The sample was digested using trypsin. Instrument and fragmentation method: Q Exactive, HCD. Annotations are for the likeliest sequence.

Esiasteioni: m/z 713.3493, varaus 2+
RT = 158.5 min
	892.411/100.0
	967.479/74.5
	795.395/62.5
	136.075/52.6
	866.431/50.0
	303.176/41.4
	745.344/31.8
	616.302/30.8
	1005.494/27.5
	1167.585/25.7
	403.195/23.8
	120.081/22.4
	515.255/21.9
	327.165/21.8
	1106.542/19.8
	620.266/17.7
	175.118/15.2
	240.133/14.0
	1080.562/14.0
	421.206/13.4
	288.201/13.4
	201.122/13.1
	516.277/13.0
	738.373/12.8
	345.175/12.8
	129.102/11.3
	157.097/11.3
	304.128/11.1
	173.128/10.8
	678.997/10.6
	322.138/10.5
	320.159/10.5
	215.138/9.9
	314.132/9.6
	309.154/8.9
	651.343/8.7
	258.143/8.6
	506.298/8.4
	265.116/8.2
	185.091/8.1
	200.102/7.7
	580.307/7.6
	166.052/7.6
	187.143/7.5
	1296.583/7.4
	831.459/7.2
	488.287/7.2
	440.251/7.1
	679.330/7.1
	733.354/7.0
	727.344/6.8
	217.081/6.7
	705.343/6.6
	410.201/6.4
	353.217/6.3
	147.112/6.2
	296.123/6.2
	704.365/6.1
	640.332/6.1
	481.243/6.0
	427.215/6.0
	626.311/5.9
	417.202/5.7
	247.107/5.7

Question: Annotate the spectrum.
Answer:
175.118  y1 +R
303.176  y2 +Q
515.255  y4 +PD
616.302  y5 +T
745.344  y6 +E
892.411  y7 +F
1005.494  y8 +I
1106.542  y9 +T
157.097  b2 +VG
320.159  b3 +Y
421.206  b4 +T
403.195  b4-H2O
516.277  b5-H2O
129.102  a2
187.143  internal-TI-CO
215.138  internal-TI
247.107  internal-YT-H2O
265.116  internal-YT
296.123  internal-TPD-H2O
304.128  internal-GYT-H2O
314.132  internal-TPD
322.138  internal-GYT
120.081  F immonium
136.075  Y immonium

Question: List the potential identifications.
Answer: VGYTIFETPDQR
Estimated probability: 99%
Also possible: none found

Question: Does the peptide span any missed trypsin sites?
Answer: Zero.

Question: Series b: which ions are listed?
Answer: b2, b3 and b4.

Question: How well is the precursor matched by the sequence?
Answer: The m/z should be 713.3541 in theory, so the error is -6.7 ppm.